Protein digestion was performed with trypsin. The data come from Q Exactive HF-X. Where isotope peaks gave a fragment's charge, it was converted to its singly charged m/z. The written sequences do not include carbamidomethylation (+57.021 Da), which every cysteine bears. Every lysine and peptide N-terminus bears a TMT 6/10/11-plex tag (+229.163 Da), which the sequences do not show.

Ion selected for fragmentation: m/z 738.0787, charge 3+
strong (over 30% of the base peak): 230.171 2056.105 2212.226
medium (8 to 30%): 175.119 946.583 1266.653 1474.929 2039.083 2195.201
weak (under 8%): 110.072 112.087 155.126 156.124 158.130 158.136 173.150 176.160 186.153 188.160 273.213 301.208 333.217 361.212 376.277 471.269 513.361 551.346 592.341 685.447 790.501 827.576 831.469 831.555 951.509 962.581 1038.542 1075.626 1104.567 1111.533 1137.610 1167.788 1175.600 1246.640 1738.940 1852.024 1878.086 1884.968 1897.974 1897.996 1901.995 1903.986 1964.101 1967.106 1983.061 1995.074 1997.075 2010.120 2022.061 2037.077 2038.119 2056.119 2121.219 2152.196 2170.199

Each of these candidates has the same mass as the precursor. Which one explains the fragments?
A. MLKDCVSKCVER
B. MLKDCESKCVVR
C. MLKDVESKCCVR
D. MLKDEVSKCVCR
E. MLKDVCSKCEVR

Candidate D.

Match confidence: secure
Annotation:
- 175.119: y1
- 951.509: y5
- 1038.542: y6
- 1137.610: y7
- 1266.653: y8
- 1738.940: y10
- 1852.024: y11
- 361.212: b1
- 831.555: b3
- 946.583: b4
- 1075.626: b5
- 1878.086: b10
- 2038.119: b11
- 333.217: a1
- 2010.120: a11
- 2212.226: parent
- 112.087: imm(R-NH3)
- 230.171: tag ion